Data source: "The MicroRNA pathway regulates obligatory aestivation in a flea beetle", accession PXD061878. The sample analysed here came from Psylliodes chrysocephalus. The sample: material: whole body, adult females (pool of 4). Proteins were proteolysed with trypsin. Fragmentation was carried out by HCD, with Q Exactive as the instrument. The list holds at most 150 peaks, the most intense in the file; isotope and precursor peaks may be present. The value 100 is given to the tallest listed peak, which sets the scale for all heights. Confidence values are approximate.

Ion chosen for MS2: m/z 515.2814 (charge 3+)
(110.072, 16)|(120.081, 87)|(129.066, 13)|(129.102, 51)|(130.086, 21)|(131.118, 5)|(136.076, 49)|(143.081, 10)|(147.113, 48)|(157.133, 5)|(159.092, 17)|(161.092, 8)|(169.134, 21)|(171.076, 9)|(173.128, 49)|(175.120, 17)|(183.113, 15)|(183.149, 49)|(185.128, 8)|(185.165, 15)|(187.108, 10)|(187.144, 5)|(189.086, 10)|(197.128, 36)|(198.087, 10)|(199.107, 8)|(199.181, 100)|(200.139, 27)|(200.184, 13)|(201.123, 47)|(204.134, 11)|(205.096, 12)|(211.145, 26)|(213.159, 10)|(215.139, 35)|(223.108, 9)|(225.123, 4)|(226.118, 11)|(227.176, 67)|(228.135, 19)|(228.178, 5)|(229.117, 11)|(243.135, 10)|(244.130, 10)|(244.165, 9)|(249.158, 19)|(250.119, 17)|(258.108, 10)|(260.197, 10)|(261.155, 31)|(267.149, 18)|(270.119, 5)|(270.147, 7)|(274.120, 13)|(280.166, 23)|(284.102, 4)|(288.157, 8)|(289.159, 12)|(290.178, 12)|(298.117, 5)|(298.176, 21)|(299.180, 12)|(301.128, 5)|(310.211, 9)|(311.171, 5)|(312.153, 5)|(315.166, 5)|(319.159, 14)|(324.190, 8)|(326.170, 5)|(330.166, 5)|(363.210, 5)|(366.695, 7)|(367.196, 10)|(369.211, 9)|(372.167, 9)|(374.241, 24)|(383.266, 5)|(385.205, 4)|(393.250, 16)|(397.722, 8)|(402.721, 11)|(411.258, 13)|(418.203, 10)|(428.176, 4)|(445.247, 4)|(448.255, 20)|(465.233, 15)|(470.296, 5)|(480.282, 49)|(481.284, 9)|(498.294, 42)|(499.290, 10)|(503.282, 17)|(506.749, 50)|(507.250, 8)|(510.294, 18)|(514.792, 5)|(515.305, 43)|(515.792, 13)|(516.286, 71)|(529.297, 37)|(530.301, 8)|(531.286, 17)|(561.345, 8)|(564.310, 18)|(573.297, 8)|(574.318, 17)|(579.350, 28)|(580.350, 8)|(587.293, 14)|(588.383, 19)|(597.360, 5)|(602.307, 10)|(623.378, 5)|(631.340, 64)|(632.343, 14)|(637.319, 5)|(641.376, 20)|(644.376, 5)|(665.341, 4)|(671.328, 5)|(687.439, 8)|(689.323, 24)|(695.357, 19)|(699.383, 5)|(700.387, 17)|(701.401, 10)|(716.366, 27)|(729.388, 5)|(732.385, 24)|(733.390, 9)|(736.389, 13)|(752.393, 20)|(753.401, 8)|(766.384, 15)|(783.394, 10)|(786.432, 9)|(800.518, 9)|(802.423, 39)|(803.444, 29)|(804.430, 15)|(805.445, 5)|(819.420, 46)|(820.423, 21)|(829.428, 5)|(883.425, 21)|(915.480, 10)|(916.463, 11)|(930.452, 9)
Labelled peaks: y1 (147.113); y2 (261.155); y3 (374.241); y4 (503.282); y5 (574.318); y6 (631.340); y7 (732.385); y7++ (366.695); y8 (819.420); b2 (211.145); b3 (298.176); b4 (411.258); b5 (498.294); b6 (597.360); y1-H2O (129.102); y1-NH3 (130.086); y2-NH3 (244.130); y9-NH3 (930.452); y9-H2O++ (465.233); b3-H2O (280.166); b4-H2O (393.250); b5-H2O (480.282); b6-H2O (579.350); a2 (183.149); a4 (383.266); a5 (470.296); internal GAE (258.108); internal SIS-H2O (270.147); internal SIS (288.157); internal SVQ (315.166); b5-H2O iso1 (481.284); b6-H2O iso1 (580.350); y6 iso1 (632.343); y7 iso1 (733.390); y8 iso1 (820.423)
Leading candidate: PLSISVQSTGAELNK (prob. 0.99)
Backbone bonds with an ion: 13 of 14
Species: Psylliodes chrysocephalus